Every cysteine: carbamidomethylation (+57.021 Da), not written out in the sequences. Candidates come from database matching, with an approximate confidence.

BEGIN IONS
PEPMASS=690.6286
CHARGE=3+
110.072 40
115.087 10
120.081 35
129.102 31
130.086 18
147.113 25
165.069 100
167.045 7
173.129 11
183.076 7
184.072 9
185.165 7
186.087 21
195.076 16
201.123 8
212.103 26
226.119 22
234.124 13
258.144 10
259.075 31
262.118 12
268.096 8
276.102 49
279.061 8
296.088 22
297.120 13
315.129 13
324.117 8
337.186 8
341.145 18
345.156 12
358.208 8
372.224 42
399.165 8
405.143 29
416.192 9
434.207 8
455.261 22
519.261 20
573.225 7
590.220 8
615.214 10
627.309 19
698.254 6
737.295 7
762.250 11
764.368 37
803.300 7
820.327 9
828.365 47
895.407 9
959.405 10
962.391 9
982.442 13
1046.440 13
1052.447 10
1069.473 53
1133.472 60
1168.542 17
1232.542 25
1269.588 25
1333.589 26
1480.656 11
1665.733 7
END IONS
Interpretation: M[Oxidation]QEANFTVSSMHGDM[Oxidation]PQK
P(correct): 99%
Precursor mass error: -0.6 ppm | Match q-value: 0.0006 | Neutral mass: 2068.864 Da | Stretches of unproven order: M1-Q2, A4-N5, H12-D14, P16-Q17
Assigned peaks: 110.07 immonium H; 120.08 immonium F; 129.10 y1-H2O+; 130.09 y1-NH3+; 147.11 y1+; 173.13 internal-TV-CO; 186.09 internal-AN; 201.12 internal-TV; 212.10 b2-CH4SO+; 226.12 internal-PQ; 234.12 internal-NF-CO; 258.14 y2-NH3+; 259.08 b2-NH3+; 262.12 internal-NF; 276.10 b2+; 297.12 internal-EAN-H2O; 315.13 internal-EAN; 341.15 b3-CH4SO+; 372.22 y3+; 405.14 b3+; 434.21 internal-ANFT; 455.26 y4-CH4SO+; 519.26 y4+; 590.22 b5+; 627.31 y6-CH4SO+; 737.30 b6+; 764.37 y7-CH4SO+; 820.33 b7-H2O+; 828.37 y7+; 895.41 y8-CH4SO+; 959.41 y8+; 962.39 b17++; 982.44 y9-CH4SO+; 1046.44 y9+; 1069.47 y10-CH4SO+; 1133.47 y10+; 1168.54 y11-CH4SO+; 1232.54 y11+; 1269.59 y12-CH4SO+; 1333.59 y12+; 1480.66 y13+; 1665.73 y15+

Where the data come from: Species listed for the study: Spodoptera frugiperda and Trichoplusia ni. Recorded for this sample: strain: Sf21; material: cells; extract: tryptic peptides, high pH reversed-phase prefractionated; method: MaxQuant Andromeda peak list, HCD FTMS. Proteolysis: trypsin. Processing: isotope clusters collapsed and converted to charge 1; other peaks left as measured.